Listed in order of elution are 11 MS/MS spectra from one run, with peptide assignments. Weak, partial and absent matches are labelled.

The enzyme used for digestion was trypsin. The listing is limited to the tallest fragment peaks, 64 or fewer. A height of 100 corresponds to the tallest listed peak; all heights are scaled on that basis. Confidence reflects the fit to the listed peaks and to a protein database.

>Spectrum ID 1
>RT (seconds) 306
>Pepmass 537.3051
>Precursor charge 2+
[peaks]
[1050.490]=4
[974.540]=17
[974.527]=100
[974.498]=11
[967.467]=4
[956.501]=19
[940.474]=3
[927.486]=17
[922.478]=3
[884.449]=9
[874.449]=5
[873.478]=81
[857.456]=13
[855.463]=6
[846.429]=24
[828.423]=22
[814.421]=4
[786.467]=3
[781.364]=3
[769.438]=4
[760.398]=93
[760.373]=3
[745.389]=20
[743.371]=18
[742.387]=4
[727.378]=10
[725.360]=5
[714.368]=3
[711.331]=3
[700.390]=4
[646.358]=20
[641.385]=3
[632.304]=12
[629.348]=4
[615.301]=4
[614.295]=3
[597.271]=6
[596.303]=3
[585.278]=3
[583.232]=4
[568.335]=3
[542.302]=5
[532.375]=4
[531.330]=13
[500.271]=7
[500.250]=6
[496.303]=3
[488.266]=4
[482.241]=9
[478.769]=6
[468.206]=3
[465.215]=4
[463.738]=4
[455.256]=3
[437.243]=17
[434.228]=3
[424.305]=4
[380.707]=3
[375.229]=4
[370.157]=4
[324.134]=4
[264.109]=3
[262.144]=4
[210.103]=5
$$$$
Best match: VTLNDRLDK, 99%
Mods: none | Mass error: +7.4 ppm | Share of listed intensity explained: 58% | Bond coverage: 8 of 8 | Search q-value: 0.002
Fragment ions: 974.53 y8; 760.40 y6; 873.48 y7; 646.36 y5; 956.50 y8-H2O; 743.37 y6-NH3; 927.49 b8; 437.24 y7^2+; 531.33 y4; 478.77 y8-H2O^2+; 855.46 y7-H2O; 500.25 int. DRLD; 742.39 y6-H2O; 262.14 y2; 375.23 y3; 380.71 y6^2+

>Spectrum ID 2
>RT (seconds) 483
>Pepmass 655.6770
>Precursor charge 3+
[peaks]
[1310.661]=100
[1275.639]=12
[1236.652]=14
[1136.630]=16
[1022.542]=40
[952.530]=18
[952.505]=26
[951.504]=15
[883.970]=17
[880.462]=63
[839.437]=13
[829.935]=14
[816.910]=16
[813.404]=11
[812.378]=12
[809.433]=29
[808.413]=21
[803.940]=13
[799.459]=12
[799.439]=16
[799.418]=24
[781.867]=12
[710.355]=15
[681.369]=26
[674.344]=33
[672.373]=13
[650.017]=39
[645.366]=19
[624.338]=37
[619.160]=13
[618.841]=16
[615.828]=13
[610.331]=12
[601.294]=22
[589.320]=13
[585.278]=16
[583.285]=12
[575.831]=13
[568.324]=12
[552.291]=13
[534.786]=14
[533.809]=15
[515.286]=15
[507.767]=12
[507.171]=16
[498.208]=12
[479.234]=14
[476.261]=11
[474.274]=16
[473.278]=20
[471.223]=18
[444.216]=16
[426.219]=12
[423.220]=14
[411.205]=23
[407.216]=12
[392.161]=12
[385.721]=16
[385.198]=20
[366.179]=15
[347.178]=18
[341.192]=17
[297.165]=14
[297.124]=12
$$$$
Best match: QAAASATQTIAAAQHAASAPK, 90%
Mods: none | Mass error: +0.8 ppm | Share of listed intensity explained: 33% | Bond coverage: 9 of 20 | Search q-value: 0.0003
Fragment ions: 880.46 y9; 1022.54 y11; 674.34 y14-NH3^2+; 809.43 y8; 681.37 y7; 411.21 b5-H2O; 601.29 b7; 473.28 y5; 341.19 y7^2+; 618.84 y13^2+; 816.91 b18-H2O^2+; 951.50 y10; 1236.65 y13; 839.44 y18-NH3^2+; 568.32 y12^2+; 812.38 b9-H2O; 583.29 b7-H2O; 610.33 y13-NH3^2+; 476.26 y10^2+

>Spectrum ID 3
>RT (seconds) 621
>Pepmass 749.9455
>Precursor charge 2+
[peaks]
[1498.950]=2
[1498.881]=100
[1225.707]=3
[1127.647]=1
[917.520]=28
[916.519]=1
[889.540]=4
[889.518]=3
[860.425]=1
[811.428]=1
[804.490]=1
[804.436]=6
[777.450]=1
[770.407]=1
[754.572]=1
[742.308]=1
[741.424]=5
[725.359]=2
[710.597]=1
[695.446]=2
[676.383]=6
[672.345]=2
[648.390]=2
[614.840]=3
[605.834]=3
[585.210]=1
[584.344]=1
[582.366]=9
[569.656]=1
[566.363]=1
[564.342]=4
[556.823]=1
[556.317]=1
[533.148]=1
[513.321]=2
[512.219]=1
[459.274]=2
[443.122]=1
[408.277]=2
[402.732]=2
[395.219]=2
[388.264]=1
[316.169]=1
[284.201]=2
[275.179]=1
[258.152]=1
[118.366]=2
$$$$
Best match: RIGSVYQLPPLQK, 90%
Mods: none | Mass error: +6.5 ppm | Share of listed intensity explained: 72% | Bond coverage: 5 of 12 | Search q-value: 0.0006
Fragment ions: 1498.88 p; 917.52 b8; 582.37 y5; 676.38 b6; 804.44 b7; 741.42 p-NH3^2+; 513.32 b5; 695.45 y6; 556.82 b10^2+ iso1; 556.32 b10^2+

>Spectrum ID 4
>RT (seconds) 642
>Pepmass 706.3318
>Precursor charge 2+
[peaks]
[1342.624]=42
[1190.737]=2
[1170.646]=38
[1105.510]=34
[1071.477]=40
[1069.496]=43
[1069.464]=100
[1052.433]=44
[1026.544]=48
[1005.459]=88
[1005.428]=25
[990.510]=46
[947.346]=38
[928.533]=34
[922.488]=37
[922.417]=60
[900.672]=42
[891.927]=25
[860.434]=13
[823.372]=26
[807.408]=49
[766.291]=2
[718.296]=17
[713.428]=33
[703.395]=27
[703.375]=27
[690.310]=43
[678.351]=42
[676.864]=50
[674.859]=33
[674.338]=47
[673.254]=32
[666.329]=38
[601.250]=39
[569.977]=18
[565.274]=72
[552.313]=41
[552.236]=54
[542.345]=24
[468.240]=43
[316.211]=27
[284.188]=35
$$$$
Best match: ATGIM[Oxidation]DELFQDR, 90%
Mods: oxidation on M5 | Mass error: +2.9 ppm | Share of listed intensity explained: 28% | Bond coverage: 5 of 11 | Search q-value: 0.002
Fragment ions: 1069.46 y8; 1005.46 y8-CH4SO; 565.27 y4; 922.42 y7; 807.41 y6; 1052.43 y8-NH3; 678.35 y5

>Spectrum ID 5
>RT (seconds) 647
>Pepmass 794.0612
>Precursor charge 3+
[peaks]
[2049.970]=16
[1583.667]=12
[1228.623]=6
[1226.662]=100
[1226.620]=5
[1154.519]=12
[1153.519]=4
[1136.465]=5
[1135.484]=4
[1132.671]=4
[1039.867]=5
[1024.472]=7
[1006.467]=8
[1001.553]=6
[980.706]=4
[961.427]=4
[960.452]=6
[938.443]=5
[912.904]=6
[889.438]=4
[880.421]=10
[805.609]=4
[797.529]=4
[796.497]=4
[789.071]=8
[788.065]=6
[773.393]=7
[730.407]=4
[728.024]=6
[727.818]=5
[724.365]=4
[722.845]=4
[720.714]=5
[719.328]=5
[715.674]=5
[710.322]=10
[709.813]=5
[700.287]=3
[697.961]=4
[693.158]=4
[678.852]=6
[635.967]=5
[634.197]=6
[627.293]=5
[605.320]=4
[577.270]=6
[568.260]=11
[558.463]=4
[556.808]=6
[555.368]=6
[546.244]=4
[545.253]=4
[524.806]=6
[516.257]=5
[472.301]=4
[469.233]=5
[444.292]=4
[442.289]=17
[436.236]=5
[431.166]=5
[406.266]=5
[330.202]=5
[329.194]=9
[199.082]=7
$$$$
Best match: not identified

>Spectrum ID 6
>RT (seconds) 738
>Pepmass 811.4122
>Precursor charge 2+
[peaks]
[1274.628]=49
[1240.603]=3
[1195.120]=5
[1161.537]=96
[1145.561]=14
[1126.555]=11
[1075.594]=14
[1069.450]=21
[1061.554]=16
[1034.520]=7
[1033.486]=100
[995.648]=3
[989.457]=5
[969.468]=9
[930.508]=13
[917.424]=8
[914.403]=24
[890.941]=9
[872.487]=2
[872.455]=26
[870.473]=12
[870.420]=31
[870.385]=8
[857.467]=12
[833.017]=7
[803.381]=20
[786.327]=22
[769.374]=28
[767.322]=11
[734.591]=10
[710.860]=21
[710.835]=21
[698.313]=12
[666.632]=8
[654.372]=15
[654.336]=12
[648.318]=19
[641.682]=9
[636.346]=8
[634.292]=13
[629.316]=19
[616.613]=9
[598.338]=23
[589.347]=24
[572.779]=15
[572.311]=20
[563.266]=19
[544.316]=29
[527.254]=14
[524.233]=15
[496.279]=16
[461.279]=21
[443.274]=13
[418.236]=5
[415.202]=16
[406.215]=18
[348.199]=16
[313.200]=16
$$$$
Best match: ALYLQYTDGTFTTK, 99%
Mods: none | Mass error: +3.9 ppm | Share of listed intensity explained: 38% | Bond coverage: 6 of 13 | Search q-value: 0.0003
Fragment ions: 1033.49 y9; 1161.54 y10; 1274.63 y11; 870.42 y8; 769.37 y7; 710.84 y12-NH3^2+; 461.28 b4; 572.31 b5-NH3; 496.28 y4; 1126.56 b10

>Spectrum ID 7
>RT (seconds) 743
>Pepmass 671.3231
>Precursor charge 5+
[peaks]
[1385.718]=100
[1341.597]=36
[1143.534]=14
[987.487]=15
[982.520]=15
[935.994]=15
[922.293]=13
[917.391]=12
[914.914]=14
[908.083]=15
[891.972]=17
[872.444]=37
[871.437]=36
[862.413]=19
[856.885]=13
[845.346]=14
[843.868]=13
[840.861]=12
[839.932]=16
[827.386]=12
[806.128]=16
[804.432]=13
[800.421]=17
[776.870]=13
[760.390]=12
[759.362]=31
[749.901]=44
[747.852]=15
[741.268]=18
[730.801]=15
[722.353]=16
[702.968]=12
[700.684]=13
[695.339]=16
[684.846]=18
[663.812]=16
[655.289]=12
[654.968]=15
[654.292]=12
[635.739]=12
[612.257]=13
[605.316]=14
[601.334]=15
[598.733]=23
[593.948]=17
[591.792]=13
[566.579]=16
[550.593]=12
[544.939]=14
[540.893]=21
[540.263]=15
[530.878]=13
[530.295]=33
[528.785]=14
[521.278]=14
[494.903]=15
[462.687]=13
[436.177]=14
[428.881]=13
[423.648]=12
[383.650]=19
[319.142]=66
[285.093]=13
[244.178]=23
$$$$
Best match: unassigned

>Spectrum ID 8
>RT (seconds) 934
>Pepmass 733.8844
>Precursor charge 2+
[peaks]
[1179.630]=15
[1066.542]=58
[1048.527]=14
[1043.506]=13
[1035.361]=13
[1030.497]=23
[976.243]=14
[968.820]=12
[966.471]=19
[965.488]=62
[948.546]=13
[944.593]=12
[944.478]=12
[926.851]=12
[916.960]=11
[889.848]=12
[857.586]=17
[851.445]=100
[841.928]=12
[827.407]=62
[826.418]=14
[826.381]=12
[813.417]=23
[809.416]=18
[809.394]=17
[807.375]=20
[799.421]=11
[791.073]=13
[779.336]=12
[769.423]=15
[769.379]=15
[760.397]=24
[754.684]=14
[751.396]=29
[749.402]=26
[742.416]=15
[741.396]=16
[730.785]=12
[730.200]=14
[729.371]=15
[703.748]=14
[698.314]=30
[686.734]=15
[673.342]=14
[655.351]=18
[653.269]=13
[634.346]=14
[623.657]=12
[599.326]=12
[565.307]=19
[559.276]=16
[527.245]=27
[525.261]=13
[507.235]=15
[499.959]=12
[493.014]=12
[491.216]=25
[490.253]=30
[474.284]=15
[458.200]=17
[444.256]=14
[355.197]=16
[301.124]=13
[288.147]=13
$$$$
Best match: GVMLTNTFLDDIK, 90%
Mods: none | Mass error: +3.8 ppm | Share of listed intensity explained: 26% | Bond coverage: 5 of 12 | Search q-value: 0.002
Fragment ions: 851.45 y7; 965.49 y8; 1066.54 y9; 490.25 y4; 491.22 int. FLDD; 1179.63 y10; 1048.53 y9-H2O; 525.26 y9-NH3^2+

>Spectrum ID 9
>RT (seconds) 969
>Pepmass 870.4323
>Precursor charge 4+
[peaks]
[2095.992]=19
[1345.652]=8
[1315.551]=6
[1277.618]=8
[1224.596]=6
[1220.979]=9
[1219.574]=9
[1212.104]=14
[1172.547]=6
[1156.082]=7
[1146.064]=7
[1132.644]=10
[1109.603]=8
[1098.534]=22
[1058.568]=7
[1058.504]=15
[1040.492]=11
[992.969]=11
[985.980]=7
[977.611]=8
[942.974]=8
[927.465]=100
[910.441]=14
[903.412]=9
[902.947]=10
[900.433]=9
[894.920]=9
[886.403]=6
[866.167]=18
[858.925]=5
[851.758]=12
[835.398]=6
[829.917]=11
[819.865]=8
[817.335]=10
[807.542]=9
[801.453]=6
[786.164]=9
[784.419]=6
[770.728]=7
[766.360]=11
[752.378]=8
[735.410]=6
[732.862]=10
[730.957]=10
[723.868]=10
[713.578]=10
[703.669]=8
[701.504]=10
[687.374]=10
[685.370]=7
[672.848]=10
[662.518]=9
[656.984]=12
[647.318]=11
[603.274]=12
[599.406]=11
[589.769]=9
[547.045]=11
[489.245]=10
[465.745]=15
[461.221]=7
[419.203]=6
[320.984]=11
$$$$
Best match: no peptide assigned

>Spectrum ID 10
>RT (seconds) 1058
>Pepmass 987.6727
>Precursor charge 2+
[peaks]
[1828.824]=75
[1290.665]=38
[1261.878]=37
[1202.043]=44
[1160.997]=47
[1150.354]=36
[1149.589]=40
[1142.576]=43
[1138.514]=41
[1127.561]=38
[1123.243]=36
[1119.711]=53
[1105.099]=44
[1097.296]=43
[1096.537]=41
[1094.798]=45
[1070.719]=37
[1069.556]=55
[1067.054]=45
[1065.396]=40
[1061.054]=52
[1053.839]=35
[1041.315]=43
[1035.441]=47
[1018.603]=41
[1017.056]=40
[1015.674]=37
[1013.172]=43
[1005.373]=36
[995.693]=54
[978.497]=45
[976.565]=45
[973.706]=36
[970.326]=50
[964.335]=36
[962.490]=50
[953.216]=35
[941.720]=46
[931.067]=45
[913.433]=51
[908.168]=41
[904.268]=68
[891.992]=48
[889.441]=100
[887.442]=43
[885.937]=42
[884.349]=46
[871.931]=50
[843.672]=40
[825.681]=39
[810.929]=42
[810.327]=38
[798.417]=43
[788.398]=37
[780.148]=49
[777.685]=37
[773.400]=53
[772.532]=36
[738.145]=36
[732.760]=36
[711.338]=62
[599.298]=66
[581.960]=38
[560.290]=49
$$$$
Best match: no peptide assigned

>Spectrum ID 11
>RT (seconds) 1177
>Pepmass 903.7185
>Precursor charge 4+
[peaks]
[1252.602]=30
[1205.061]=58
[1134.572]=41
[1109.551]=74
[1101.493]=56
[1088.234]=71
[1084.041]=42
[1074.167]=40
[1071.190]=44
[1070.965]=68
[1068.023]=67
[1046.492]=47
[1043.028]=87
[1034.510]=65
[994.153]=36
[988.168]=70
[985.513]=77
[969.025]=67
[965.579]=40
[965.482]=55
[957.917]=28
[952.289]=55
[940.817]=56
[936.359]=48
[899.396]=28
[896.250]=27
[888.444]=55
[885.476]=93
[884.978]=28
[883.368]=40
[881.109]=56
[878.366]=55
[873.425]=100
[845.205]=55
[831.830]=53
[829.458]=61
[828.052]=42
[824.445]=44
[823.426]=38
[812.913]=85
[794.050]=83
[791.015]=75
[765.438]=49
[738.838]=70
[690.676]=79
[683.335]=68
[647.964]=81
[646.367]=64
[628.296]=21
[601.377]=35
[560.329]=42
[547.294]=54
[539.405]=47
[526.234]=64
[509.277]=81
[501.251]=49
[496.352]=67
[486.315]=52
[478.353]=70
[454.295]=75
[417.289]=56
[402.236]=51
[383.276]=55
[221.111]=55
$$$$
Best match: no peptide assigned